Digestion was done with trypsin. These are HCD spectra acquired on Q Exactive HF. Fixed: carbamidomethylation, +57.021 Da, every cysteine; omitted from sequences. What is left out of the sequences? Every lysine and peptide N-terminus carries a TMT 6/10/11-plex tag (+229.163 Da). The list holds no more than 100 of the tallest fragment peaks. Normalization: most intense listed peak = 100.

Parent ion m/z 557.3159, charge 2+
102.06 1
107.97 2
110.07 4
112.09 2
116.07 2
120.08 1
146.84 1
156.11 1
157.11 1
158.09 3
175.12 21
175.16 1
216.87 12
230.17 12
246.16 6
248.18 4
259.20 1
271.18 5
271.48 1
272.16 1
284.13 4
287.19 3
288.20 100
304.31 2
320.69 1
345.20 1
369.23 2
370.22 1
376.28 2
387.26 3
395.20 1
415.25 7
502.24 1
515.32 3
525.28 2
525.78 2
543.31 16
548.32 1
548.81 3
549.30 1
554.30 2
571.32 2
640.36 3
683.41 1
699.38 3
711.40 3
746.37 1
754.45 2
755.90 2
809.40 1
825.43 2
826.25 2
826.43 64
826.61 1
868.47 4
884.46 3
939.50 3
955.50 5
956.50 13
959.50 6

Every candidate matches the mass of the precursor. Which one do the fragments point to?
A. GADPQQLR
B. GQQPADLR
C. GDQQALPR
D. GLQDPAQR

Candidate B. Match counts for b and y ions: 5 for A, 10 for B, 3 for C and 3 for D.

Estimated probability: 0.99
Peak labels: 112.09 imm(R-NH3), 157.11 y1-H2O, 158.09 y1-NH3, 175.12 y1, 230.17 cleaved tag, 259.20 a1, 271.18 y2-NH3, 284.13 int PAD, 287.19 b1, 288.20 y2, 387.26 a2, 415.25 b2, 515.32 a3, 543.31 b3, 548.81 precursor-NH3^2, 554.30 y5-NH3, 571.32 y5, 640.36 b4, 683.41 a5, 699.38 y6, 711.40 b5, 809.40 b6-NH3, 826.43 b6